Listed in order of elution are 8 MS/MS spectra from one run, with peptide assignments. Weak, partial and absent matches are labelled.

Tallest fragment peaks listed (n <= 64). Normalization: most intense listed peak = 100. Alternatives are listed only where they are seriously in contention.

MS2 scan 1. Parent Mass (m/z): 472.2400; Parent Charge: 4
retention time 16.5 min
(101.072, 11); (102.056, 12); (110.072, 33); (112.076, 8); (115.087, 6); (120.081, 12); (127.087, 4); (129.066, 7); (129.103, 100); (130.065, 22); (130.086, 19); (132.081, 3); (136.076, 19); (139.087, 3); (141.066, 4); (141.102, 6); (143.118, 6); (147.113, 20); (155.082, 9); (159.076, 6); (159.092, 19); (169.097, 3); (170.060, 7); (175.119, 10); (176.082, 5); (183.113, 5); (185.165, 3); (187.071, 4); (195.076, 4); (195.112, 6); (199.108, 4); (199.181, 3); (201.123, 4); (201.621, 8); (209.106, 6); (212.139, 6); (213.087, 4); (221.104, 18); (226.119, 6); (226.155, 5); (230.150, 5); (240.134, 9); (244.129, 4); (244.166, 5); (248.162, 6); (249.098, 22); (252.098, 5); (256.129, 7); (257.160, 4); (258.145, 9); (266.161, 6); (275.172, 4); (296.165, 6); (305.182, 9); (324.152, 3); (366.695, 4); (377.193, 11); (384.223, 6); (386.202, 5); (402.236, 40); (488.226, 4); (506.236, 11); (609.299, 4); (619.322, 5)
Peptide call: [Gln->pyro-Glu]-QHKELWAHKEVDPGTK [0.90]
Monoisotopic mass: 1884.9482 Da
Precursor error: -9.2 ppm
Backbone bonds with an ion: 8 of 15
Source protein: LIM domain-containing protein 2 (LIMD2, Q9BT23)
Protein positions: 110-125
Stretches of unproven order: Q1-H2, W6-D12
Marked peaks: 101.072 immonium Q; 102.056 immonium E; 110.072 immonium H; 129.103 y1-H2O; 130.086 y1-NH3; 147.113 y1; 159.092 immonium W; 201.621 y4 2+; 221.104 a2; 230.150 y2-H2O; 248.162 y2; 249.098 b2; 256.129 int(PGT); 305.182 y3; 377.193 b3; 384.223 y4-H2O; 402.236 y4; 488.226 b4-H2O; 506.236 b4; 619.322 b5

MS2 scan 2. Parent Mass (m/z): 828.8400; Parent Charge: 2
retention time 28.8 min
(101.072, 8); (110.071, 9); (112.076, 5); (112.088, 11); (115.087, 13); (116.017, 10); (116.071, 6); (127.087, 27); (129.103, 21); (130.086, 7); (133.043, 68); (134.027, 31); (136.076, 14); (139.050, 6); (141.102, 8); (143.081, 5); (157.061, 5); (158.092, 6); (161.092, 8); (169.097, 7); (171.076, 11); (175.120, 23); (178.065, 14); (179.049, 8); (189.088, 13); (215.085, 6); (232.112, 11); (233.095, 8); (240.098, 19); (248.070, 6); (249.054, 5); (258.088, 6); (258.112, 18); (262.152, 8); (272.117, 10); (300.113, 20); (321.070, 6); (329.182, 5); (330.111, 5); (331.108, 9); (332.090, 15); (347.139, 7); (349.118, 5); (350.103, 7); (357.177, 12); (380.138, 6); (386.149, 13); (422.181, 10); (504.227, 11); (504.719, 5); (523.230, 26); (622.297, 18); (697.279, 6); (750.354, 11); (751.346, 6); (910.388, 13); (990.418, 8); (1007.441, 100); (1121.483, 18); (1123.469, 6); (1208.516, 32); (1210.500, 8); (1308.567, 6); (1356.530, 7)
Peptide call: TSC[Carbamidomethyl]VSNPC[Carbamidomethyl]QVTC[Carbamidomethyl]SR at M+1 [0.80] or TSC[Carbamidomethyl]VSN[Deamidated]PC[Carbamidomethyl]QVTC[Carbamidomethyl]SR [0.10]
Deamidation and a 13C precursor both add about 1 Da.
Source protein: Keratin-associated protein 11-1 (KRTAP11-1, Q8IUC1)
Protein positions: 74-87
Marked peaks, taking the likeliest candidate: 101.072 immonium Q; 112.088 immonium R-NH3; 133.043 immonium C(cam); 158.092 y1-NH3; 161.092 a2; 171.076 b2-H2O; 175.120 y1; 189.088 b2; 262.152 y2; 329.182 int(QVT); 331.108 b3-H2O; 347.139 int(SC[Carbamidomethyl]V); 349.118 b3; 386.149 int(PC[Carbamidomethyl]Q); 422.181 y3; 504.227 y8 2+; 523.230 y4; 622.297 y5; 750.354 y6; 910.388 y7; 990.418 y8-NH3; 1007.441 y8; 1121.483 y9; 1208.516 y10

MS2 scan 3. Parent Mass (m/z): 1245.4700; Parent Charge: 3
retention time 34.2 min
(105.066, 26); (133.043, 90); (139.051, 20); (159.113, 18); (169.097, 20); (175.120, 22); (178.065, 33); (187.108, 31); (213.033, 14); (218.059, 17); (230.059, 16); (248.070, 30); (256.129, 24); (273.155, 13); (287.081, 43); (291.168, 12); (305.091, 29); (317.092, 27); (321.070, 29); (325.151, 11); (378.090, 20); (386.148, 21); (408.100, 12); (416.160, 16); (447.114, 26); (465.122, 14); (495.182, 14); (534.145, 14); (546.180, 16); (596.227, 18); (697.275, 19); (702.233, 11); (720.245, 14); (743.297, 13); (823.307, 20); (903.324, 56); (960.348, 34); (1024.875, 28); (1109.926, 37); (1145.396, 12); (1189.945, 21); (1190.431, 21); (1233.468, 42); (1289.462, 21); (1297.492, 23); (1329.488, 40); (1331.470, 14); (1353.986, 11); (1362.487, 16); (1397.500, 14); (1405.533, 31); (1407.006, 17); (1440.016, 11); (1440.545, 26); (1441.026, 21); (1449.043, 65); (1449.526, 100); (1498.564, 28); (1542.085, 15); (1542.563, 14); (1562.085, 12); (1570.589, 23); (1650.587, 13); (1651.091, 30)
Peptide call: VSSC[Carbamidomethyl]C[Carbamidomethyl]GSVSSEQSC[Carbamidomethyl]GLENC[Carbamidomethyl]C[Carbamidomethyl]RPSC[Carbamidomethyl]C[Carbamidomethyl]QTTC[Carbamidomethyl]C[Carbamidomethyl]R at M+1 [0.90]
Monoisotopic mass: 3732.3700 Da
Backbone bonds with an ion: 22 of 30
Source protein: Keratin-associated protein 4-5 (KRTAP4-5, Q9BYR2)
Protein positions: 2-32
Stretches of unproven order: V1-S2, S3-C4, S10-E11, G15-L16, P22-S23, C24-Q26
Marked peaks: 133.043 immonium C(cam); 159.113 a2; 169.097 b2-H2O; 175.120 y1; 187.108 b2; 218.059 int(C[Carbamidomethyl]G); 230.059 int(SC[Carbamidomethyl]-H2O); 248.070 int(SC[Carbamidomethyl]); 256.129 b3-H2O; 287.081 int(C[Carbamidomethyl]GS-H2O); 305.091 int(C[Carbamidomethyl]GS); 321.070 int(C[Carbamidomethyl]C[Carbamidomethyl]); 378.090 int(C[Carbamidomethyl]C[Carbamidomethyl]G); 408.100 int(SC[Carbamidomethyl]C[Carbamidomethyl]); 416.160 b4-H2O; 465.122 int(SC[Carbamidomethyl]C[Carbamidomethyl]G); 495.182 y3; 596.227 y4; 697.275 y5; 720.245 b7-H2O; 743.297 y11 2+; 823.307 y12 2+; 903.324 y13 2+; 960.348 y14 2+; 1024.875 y15 2+; 1109.926 y17 2+; 1145.396 y8; 1189.945 y18 2+; 1233.468 y19 2+; 1297.492 y20 2+; 1329.488 y10; 1405.533 y22 2+; 1440.016 y23-H2O 2+; 1440.545 y23-NH3 2+; 1449.043 y23 2+; 1498.564 y24 2+; 1542.085 y25 2+; 1562.085 y26-NH3 2+; 1570.589 y26 2+; 1650.587 y27 2+; 1651.091 y27 2+ isotope

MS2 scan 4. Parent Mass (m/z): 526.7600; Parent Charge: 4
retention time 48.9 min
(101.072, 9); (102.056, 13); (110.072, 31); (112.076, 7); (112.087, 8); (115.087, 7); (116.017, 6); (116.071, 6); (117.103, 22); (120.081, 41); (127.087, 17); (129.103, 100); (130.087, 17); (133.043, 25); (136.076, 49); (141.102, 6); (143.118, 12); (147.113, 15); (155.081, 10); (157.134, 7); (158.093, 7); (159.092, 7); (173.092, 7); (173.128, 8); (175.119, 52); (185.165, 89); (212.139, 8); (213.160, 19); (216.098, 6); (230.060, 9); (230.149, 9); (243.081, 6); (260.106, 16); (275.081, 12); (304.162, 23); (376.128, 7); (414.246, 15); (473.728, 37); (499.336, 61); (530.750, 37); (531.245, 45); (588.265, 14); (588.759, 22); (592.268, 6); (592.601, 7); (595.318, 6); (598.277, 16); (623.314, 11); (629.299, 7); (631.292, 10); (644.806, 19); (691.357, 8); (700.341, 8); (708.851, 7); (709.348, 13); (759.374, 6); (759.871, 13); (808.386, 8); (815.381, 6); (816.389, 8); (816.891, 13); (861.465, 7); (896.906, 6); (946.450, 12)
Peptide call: VIVC[Carbamidomethyl]N[Deamidated]TKLDNNWGREER [0.85] or VIVC[Carbamidomethyl]NTKLDN[Deamidated]NWGREER [0.10]
The doubt is over which residue is modified.
Monoisotopic mass: 2103.0167 Da
Precursor error: -2.8 ppm
Backbone bonds with an ion: 11 of 16
Source protein: Galectin-3 (LGALS3, P17931)
Protein positions: 170-186
Stretches of unproven order: V1-I2, N11-E15
Marked peaks, taking the likeliest candidate: 102.056 immonium E; 112.087 immonium R-NH3; 133.043 immonium C(cam); 158.093 y1-NH3; 159.092 immonium W; 175.119 y1; 185.165 a2; 213.160 b2; 304.162 y2; 473.728 y7 2+; 530.750 y8 2+; 588.265 y9 2+; 598.277 y14 3+; 629.299 y5-NH3; 631.292 y15 3+; 644.806 y10 2+; 700.341 y11-NH3 2+; 708.851 y11 2+; 759.374 y12 2+; 815.381 y6-NH3; 816.891 y13 2+; 896.906 y14 2+; 946.450 y7

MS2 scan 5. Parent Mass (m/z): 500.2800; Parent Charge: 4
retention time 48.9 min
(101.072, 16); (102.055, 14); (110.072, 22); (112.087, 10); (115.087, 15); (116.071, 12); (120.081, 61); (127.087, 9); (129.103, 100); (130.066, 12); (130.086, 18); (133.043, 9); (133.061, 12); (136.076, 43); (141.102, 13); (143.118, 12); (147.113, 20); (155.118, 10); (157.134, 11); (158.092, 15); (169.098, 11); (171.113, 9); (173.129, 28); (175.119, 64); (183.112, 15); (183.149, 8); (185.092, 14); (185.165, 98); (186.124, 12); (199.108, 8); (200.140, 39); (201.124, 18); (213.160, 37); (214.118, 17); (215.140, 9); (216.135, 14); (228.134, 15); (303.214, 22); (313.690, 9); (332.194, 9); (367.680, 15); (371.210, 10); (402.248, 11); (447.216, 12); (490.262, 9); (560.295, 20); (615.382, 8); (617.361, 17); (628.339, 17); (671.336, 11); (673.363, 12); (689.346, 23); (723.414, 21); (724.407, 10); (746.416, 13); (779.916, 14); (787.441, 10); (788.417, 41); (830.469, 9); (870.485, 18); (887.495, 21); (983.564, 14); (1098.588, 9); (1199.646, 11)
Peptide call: IVNLGSSKTDLFYERKK [0.99]
Monoisotopic mass: 1997.0946 Da
Precursor error: -1.8 ppm
Backbone bonds with an ion: 8 of 16
Source protein: PHD finger-like domain-containing protein 5A (PHF5A, Q7RTV0)
Protein positions: 88-104
Stretches of unproven order: I1-V2, N3-L4, G5-K8, Y13-K16
Marked peaks: 102.055 immonium E; 112.087 immonium R-NH3; 120.081 immonium F; 129.103 y1-H2O; 130.086 y1-NH3; 136.076 immonium Y; 147.113 y1; 185.165 a2; 213.160 b2; 723.414 y5; 779.916 y13 2+; 870.485 y6; 983.564 y7; 1098.588 y8; 1199.646 y9

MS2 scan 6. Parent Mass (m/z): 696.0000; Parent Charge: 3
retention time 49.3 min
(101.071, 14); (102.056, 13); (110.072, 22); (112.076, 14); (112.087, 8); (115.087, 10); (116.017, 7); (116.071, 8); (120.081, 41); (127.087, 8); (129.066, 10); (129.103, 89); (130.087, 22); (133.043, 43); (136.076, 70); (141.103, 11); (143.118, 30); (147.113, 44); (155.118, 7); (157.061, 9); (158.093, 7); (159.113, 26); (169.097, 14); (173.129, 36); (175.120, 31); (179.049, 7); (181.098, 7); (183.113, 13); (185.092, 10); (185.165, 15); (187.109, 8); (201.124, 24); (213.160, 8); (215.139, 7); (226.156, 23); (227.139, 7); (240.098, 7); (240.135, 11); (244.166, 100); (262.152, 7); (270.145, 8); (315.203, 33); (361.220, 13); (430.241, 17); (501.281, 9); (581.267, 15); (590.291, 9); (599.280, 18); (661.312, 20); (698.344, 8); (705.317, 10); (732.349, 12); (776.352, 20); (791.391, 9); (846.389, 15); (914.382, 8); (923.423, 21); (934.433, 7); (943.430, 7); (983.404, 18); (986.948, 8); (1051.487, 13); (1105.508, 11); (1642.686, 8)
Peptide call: ISSGC[Carbamidomethyl]GVTRN[Deamidated]FSSC[Carbamidomethyl]SAVAPK [0.85] or ISSGC[Carbamidomethyl]GVTRNFSSC[Carbamidomethyl]SAVAPK at M+1 [0.05]
Deamidation and a 13C precursor both add about 1 Da.
Monoisotopic mass: 2084.9619 Da
Precursor error: +7.8 ppm
Backbone bonds with an ion: 6 of 19
Source protein: Keratin, type II cuticular Hb5 (KRT85, P78386)
Protein positions: 8-27
Stretches of unproven order: S3-C5, G6-V17
Marked peaks, taking the likeliest candidate: 112.087 immonium R-NH3; 120.081 immonium F; 129.103 y1-H2O; 130.087 y1-NH3; 133.043 immonium C(cam); 147.113 y1; 173.129 a2; 183.113 b2-H2O; 201.124 b2; 226.156 y2-H2O; 227.139 y2-NH3; 244.166 y2; 270.145 b3-H2O; 315.203 y3; 791.391 y15 2+; 934.433 y18-H2O 2+; 943.430 y18 2+; 986.948 y19 2+

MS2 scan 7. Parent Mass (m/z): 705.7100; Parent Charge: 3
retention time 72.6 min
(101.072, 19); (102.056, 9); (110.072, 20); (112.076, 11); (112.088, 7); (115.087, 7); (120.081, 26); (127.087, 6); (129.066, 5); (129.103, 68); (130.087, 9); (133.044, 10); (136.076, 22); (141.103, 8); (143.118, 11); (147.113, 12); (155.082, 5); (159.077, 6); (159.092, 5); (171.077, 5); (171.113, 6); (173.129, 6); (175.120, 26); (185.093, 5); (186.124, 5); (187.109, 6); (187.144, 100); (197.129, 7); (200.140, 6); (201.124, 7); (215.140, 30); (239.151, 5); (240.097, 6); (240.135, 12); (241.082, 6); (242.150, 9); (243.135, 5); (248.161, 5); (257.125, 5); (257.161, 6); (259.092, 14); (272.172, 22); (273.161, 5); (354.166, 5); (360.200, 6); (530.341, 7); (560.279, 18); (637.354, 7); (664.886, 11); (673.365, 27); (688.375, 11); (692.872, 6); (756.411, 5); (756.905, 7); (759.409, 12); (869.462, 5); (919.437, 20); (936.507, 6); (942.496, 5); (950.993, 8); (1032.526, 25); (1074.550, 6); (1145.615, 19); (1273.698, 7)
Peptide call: TIEELQQKILC[Carbamidomethyl]AKAENAR [0.99]
Monoisotopic mass: 2114.1154 Da
Precursor error: -3.4 ppm
Backbone bonds with an ion: 10 of 17
Source protein: Keratin, type I cuticular Ha4 (KRT34, O76011)
Protein positions: 109-126
Stretches of unproven order: T1-I2, E3-Q7, A14-E15, N16-A17
Marked peaks: 101.072 immonium Q; 102.056 immonium E; 112.088 immonium R-NH3; 133.044 immonium C(cam); 175.120 y1; 187.144 a2; 197.129 b2-H2O; 200.140 int(AK); 215.140 b2; 241.082 int(EE-H2O); 242.150 int(LQ); 243.135 int(IE); 257.125 int(QQ); 257.161 int(QK); 259.092 int(EE); 360.200 y3; 560.279 y5; 637.354 y11 2+; 688.375 y6; 692.872 y12-NH3 2+; 756.411 y13-H2O 2+; 756.905 y13-NH3 2+; 759.409 y7; 869.462 b15-H2O 2+; 919.437 y8; 942.496 y16-NH3 2+; 950.993 y16 2+; 1032.526 y9; 1145.615 y10; 1273.698 y11

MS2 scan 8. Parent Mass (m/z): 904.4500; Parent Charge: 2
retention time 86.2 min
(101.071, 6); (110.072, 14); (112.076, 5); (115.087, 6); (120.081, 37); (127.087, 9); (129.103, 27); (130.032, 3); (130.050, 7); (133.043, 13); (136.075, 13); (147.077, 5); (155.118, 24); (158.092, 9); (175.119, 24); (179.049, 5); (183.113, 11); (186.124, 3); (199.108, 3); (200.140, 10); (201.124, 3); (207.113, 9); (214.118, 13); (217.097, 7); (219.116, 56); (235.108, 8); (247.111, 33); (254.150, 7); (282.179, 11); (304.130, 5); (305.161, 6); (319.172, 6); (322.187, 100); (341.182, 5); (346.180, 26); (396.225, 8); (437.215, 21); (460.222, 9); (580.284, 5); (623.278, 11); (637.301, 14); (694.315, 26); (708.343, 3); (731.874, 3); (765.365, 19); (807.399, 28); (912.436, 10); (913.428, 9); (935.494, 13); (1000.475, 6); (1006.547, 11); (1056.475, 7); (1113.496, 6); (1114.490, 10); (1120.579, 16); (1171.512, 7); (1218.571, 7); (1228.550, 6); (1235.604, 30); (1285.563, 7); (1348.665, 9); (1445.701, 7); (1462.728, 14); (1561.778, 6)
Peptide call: M[Oxidation]VVNIDNAKLAADDFR [0.99]
Monoisotopic mass: 1806.8934 Da
Precursor error: -4.4 ppm
Backbone bonds with an ion: 12 of 15
Source protein: Keratin, type I cuticular Ha2 (KRT32, Q14532)
Protein positions: 167-182
Stretches of unproven order: M1-V2, N7-A8, A12-D13
Marked peaks: 120.081 immonium F; 158.092 y1-NH3; 175.119 y1; 183.113 b2-CH4SO; 186.124 int(VN-CO); 200.140 int(AK); 214.118 int(VN); 219.116 a2; 247.111 b2; 282.179 b3-CH4SO; 305.161 y2-NH3; 322.187 y2; 346.180 b3; 396.225 b4-CH4SO; 437.215 y3; 460.222 b4; 623.278 y5; 694.315 y6; 731.874 y13 2+; 807.399 y7; 935.494 y8; 1120.579 y10; 1218.571 y11-NH3; 1235.604 y11; 1445.701 y13-NH3; 1462.728 y13

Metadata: The sample was prepared from Homo sapiens. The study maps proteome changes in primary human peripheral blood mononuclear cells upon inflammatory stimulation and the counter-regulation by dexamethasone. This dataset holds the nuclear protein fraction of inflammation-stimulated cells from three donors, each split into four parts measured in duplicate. Recorded for this sample: material: peripheral blood mononuclear cells; treatment: inflammatory stimulation; extract: nuclear proteins; method: Q Exactive LC-MS/MS. Enzyme used for proteolysis: trypsin. Fragmentation = HCD.